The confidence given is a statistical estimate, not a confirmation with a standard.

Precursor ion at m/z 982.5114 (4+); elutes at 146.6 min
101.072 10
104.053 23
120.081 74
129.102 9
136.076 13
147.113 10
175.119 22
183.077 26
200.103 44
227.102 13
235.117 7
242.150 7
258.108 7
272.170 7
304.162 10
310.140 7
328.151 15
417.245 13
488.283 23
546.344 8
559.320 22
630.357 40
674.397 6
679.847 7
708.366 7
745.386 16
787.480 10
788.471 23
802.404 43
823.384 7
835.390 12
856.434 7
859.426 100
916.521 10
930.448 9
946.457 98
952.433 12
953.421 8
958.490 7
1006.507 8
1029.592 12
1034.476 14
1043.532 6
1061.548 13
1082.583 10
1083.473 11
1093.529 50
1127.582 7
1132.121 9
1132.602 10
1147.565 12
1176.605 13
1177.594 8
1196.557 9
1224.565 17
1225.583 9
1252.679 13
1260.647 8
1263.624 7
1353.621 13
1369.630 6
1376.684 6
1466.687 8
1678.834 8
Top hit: AQPETSYSGLLIDSLVLQPHVLVLEMFSGGDAAALER (0.99)
Elemental formula: C175H280N44O56S
Mass error: +0.7 ppm
Intensity explained: 73%
Protein: Laminin subunit beta-2 (Lamb2, Q61292)
Taxon: Mus musculus
Precursor neutral mass: 3926.016 Da
Explained peaks: 101.072 [imm. Q] | 104.053 [imm. M] | 120.081 [imm. F] | 136.076 [imm. Y] | 175.119 [y1] | 183.077 [b2-NH3] | 200.103 [b2] | 227.102 [internal-PE] | 235.117 [internal-PH] | 242.150 [internal-LQ] | 258.108 [internal-DAA] | 304.162 [y2] | 310.140 [internal-PET-H2O] | 328.151 [internal-PET] | 417.245 [y3] | 488.283 [y4] | 546.344 [internal-PHVLV] | 559.320 [y5] | 630.357 [y6] | 745.386 [y7] | 802.404 [y8] | 859.426 [y9] | 946.457 [y10] | 1006.507 [y19^2] | 1034.476 [b10] | 1061.548 [y20-H2O^2] | 1093.529 [y11] | 1147.565 [b11] | 1224.565 [y12] | 1260.647 [b12] | 1353.621 [y13] | 1466.687 [y14] | 1678.834 [y16]

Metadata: Sample from Mus musculus. Conditions of this sample: genotype: wild type; material: bladder; extract: integral membrane fraction (carbonate-extracted); time: adult. Digestion protease: trypsin.